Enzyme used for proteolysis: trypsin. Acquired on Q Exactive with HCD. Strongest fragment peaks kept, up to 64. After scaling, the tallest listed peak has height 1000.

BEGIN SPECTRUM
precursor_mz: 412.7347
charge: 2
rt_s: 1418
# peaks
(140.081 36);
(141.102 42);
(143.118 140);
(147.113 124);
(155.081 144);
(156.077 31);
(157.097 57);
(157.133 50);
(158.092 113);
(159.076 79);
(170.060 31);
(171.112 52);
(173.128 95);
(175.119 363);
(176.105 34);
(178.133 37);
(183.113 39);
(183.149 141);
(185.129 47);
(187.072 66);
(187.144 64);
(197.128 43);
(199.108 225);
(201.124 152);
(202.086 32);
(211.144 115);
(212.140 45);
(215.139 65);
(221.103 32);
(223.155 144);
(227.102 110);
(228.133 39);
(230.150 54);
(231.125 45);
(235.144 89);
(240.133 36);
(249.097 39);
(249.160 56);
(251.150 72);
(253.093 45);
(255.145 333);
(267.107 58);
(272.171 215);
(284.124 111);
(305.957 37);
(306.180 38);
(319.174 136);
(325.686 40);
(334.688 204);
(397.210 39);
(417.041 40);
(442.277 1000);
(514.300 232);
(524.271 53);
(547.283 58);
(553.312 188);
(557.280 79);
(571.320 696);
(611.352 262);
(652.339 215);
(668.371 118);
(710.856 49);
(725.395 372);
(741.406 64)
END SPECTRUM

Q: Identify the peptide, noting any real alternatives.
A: VGPEGLPR
ID confidence: 99%

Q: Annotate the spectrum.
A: 143.118 int GL-CO, 155.081 int GP, 157.097 b2, 158.092 y1-NH3, 159.076 int EG-CO, 171.112 int GL, 175.119 y1, 183.149 int LP-CO, 187.072 int EG, 199.108 int PE-CO, 211.144 int LP, 227.102 int PE, 255.145 y2-NH3, 272.171 y2, 284.124 int GPE, 325.686 y6-H2O(2+), 334.688 y6(2+), 397.210 int PEGL, 442.277 y4, 553.312 y5-H2O, 571.320 y5, 668.371 y6, 725.395 y7